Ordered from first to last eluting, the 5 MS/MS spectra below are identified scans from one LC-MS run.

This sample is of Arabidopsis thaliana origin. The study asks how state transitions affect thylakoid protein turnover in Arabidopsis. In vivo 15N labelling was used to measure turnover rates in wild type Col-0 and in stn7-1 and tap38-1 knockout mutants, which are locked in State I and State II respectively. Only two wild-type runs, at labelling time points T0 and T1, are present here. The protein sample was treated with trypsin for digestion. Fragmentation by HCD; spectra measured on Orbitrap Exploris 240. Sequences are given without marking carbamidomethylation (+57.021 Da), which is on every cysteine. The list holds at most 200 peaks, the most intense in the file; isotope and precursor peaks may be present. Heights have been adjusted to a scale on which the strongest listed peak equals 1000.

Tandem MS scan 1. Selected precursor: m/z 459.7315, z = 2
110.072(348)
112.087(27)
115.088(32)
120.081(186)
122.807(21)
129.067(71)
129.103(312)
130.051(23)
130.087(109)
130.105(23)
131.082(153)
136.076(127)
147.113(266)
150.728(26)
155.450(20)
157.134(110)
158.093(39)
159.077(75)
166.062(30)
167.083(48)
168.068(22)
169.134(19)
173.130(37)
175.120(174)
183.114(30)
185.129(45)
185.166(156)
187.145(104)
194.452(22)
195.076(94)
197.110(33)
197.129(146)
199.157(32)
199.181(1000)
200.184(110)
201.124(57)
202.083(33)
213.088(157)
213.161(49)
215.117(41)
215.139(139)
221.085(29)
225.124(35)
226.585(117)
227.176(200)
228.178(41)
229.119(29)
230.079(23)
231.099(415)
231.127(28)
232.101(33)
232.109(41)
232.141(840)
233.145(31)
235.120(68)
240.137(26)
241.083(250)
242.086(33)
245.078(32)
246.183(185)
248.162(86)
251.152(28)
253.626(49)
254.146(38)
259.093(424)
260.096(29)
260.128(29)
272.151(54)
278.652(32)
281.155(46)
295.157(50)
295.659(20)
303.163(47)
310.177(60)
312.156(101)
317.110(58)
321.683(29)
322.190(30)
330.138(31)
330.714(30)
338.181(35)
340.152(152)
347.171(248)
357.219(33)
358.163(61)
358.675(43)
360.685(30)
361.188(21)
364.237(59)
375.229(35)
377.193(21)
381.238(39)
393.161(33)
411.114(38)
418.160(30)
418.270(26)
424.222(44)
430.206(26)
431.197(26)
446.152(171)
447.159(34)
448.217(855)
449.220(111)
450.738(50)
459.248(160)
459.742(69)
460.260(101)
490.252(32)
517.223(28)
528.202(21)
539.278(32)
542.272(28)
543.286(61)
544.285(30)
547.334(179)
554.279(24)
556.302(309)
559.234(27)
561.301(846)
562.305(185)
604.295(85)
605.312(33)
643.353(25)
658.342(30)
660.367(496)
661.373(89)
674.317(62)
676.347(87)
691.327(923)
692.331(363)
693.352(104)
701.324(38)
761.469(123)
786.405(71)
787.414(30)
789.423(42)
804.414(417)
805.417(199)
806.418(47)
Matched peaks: 448.217: y4, 561.301: y5, 232.141: y2, 660.367: y6, 259.093: b2, 231.099: a2, 241.083: b2-H2O, 347.171: y3, 562.305: y5 iso1, 175.120: y1, 340.152: b3-H2O, 449.220: y4 iso1, 661.373: y6 iso1, 358.163: b3, 543.286: y5-H2O, 272.151: y5-H2O++, 281.155: y5++, 789.423: y7, 215.117: y2-NH3, 158.093: y1-NH3, 242.086: b2-H2O iso1, 232.101: a2 iso1, 233.145: y2 iso1, 330.138: y3-NH3, 544.285: y5-H2O iso1, 260.096: b2 iso1, 321.683: y6-H2O++, 112.087: imm R-NH3, 431.197: y4-NH3, 430.206: y4-H2O, 643.353: y6-NH3, 554.279: b5-H2O
Candidates:
1. EEVLTDGR, 0.99
Intensity explained: 36%

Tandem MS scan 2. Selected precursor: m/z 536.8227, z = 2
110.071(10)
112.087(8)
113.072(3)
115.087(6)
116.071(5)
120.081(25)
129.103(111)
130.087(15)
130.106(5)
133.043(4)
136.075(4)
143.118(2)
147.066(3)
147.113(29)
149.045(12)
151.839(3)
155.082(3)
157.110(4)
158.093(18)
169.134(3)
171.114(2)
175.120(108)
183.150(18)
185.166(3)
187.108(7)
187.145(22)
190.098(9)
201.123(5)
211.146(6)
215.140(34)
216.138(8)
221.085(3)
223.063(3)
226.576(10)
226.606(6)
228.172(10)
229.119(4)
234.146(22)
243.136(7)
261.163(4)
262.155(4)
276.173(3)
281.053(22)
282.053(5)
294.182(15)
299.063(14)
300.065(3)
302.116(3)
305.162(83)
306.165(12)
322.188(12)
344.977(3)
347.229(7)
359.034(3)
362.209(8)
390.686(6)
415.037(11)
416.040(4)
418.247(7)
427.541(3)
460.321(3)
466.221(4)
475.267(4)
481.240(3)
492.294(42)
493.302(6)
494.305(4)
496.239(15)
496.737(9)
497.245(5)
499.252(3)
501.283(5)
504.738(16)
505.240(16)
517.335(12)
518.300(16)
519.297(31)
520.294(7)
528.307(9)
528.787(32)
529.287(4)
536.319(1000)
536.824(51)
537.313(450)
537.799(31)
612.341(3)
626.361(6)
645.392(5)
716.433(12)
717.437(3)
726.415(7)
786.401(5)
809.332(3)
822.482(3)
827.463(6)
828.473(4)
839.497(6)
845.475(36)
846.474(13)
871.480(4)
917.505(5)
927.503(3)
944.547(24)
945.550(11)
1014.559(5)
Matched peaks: 129.103: y1-H2O, 536.824: p++, 845.475: y8, 147.113: y1, 944.547: y9, 234.146: y2, 130.087: y1-NH3, 846.474: y8 iso1, 716.433: y7, 517.335: y5, 945.550: y9 iso1, 228.172: b2, 528.307: p-NH3++, 216.138: y2-H2O, 347.229: y3, 726.415: b7, 827.463: y8-H2O, 839.497: b8, 211.146: b2-NH3, 130.106: y1-H2O iso1, 645.392: y6, 828.473: y8-H2O iso1, 717.437: y7 iso1, 822.482: b8-NH3
Candidates:
1. KVEAQGLLSK, 0.99
Intensity explained: 15%; Organism: Arabidopsis thaliana

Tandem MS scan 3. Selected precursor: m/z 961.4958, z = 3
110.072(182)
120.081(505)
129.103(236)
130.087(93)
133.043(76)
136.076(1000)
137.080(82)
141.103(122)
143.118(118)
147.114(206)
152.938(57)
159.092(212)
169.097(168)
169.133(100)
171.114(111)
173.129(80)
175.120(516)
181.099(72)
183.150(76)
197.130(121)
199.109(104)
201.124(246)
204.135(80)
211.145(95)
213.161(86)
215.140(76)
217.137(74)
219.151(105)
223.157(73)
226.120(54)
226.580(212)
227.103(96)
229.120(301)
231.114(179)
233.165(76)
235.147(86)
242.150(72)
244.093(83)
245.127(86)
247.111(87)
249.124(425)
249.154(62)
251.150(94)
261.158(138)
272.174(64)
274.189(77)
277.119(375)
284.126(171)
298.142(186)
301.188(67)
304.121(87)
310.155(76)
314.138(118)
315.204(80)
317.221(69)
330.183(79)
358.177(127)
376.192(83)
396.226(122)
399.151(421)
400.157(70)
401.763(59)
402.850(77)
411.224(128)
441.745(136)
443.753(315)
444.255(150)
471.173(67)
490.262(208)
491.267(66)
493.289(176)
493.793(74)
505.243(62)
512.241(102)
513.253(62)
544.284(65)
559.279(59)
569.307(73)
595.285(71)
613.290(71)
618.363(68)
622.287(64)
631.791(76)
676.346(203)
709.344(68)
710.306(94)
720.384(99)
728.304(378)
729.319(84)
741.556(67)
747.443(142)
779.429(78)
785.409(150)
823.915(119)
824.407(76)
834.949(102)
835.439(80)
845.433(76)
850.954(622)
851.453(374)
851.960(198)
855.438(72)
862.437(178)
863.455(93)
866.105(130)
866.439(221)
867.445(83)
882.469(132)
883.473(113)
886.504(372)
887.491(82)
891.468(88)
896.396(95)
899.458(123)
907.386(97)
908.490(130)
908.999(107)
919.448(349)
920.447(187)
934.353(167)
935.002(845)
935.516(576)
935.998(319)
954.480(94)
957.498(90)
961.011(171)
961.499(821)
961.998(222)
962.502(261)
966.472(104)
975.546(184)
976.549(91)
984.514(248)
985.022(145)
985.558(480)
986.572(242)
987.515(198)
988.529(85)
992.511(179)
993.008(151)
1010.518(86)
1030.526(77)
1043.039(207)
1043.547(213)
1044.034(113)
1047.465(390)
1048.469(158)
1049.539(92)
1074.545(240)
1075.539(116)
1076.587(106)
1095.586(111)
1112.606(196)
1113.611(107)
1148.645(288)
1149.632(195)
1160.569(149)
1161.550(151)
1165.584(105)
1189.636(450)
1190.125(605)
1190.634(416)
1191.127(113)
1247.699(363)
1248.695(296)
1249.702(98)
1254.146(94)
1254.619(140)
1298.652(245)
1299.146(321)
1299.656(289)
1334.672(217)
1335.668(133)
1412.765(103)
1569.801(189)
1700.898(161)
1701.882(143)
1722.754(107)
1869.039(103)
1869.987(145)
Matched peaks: 961.499: p+++, 175.120: y1, 120.081: imm F, 1189.636: y22++, 249.124: a2, 277.119: b2, 984.514: y18++, 1074.545: y10, 159.092: imm W, 987.515: y9, 1569.801: y15, 298.142: PEA internal, 110.072: imm H, 785.409: y15++, 985.022: y18++ iso1, 882.469: y17-H2O++, 411.224: PEAI internal, 358.177: b3-H2O, 314.138: SPE internal, 1075.539: y10 iso1, 1076.587: y20++, 834.949: y16++, 1254.146: y23++, 891.468: y17++, 376.192: b3
Candidates:
1. EFVEPEAIWLVGTSHISPESASIVER, 0.90
Intensity explained: 19%

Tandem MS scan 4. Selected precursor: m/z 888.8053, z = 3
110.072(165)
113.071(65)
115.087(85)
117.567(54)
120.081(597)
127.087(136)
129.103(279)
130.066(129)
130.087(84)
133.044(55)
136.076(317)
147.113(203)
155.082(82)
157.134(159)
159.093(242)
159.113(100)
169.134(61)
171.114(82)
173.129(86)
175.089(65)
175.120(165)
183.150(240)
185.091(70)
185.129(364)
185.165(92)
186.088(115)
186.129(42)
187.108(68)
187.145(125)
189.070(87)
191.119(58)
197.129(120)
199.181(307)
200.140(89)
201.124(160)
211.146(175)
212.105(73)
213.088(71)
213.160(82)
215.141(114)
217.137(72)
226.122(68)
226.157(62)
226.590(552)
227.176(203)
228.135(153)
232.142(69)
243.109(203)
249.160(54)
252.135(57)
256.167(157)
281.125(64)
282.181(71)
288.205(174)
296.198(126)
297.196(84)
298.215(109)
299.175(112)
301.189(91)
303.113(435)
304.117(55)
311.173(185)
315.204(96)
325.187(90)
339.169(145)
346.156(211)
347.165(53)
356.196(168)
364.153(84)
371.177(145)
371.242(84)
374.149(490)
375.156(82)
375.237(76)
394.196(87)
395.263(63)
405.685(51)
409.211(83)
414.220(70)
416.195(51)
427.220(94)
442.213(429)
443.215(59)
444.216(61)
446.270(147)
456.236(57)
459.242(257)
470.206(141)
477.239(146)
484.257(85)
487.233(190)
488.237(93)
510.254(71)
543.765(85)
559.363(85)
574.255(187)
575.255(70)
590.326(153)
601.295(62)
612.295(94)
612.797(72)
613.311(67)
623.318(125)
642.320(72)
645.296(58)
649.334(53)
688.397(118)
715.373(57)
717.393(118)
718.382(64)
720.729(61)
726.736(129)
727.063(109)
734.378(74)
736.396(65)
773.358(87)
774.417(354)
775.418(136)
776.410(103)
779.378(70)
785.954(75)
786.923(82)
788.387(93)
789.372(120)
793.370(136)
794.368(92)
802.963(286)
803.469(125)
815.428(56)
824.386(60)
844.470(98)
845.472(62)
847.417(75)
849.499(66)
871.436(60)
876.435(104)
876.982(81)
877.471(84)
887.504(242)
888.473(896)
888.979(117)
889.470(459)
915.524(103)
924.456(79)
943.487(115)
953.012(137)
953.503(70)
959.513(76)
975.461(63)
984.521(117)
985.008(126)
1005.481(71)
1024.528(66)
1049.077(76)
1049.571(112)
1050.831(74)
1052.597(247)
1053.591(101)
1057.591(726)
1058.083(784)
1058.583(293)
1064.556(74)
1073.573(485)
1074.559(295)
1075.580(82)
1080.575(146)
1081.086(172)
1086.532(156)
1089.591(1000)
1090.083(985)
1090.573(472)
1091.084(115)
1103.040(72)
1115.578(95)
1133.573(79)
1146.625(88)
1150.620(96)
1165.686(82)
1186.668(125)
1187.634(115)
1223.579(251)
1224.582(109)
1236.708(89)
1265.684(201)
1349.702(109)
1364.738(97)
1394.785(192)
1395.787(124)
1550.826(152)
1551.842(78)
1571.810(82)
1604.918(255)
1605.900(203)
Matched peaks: 1089.591: y20++, 1058.083: y20-CH4SO++ iso1, 1057.591: y20-CH4SO++, 374.149: b4, 303.113: b3, 1058.583: y20-CH4SO++ iso2, 802.963: y15++, 459.242: a5, 1604.918: y15, 1052.597: y9, 346.156: a4, 243.109: GNA internal, 1394.785: y13, 487.233: b5, 574.255: PLTDM(+15.99) internal, 1081.086: y20-H2O++ iso1, 356.196: GNAL internal, 110.072: imm H, 175.120: y1, 446.270: y4, 1080.575: y20-H2O++, 470.206: b5-NH3, 803.469: y15++ iso1, 1395.787: y13 iso1, 688.397: y6, 984.521: y18++, 299.175: NAL internal, 915.524: y8, 1053.591: y9 iso1, 427.220: PLTD internal, 488.237: b5 iso1, 1236.708: y11, 189.070: b2, 559.363: y5, 375.156: b4 iso1, 1165.686: y10, 282.181: ALP internal, 575.255: PLTDM(+15.99) internal iso1, 232.142: y2, 304.117: b3 iso1
Candidates:
1. MGNALPLTDM(+15.99)PLGTAIHNIEITLGR, 0.99
Intensity explained: 29%; Organism: Arabidopsis thaliana

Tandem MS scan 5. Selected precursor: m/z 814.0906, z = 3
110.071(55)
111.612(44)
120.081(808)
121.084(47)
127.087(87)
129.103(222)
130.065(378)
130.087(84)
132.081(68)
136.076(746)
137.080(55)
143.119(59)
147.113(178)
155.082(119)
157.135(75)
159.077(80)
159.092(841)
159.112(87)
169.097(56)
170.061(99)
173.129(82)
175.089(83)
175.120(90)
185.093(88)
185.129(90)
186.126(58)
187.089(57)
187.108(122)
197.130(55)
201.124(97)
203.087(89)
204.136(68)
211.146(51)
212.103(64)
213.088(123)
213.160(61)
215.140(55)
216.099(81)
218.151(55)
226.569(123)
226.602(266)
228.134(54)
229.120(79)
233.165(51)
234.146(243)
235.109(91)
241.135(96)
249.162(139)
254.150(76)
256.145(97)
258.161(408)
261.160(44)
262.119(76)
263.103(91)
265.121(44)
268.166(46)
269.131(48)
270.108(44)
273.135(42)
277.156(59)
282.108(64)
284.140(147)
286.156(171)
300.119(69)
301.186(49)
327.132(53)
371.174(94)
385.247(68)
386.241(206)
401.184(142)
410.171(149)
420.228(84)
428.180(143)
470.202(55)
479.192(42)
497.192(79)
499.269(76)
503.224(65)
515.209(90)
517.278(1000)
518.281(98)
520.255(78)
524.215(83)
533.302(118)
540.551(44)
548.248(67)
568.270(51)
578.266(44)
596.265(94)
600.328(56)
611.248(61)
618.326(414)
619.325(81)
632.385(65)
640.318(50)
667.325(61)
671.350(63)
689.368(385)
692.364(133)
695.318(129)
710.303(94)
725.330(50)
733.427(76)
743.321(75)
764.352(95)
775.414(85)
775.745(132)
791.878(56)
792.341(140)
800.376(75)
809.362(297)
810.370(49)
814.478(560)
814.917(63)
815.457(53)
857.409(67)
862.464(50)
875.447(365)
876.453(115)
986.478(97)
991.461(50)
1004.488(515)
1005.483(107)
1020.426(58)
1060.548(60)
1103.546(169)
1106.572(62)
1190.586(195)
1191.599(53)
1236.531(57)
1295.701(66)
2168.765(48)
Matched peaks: 120.081: imm F, 136.076: imm Y, 129.103: y1-H2O, 386.241: y4, 147.113: y1, 201.124: y2-NH3, 185.129: b2, 130.087: y1-NH3, 733.427: y7, 157.135: a2, 385.247: b4, 632.385: y6, 218.151: y2, 137.080: imm Y iso1, 862.464: y8, 121.084: imm F iso1, 268.166: b3-H2O
Candidates:
1. IATVLMYLSDVEEGGETVFPAAK, 0.90
Intensity explained: 18%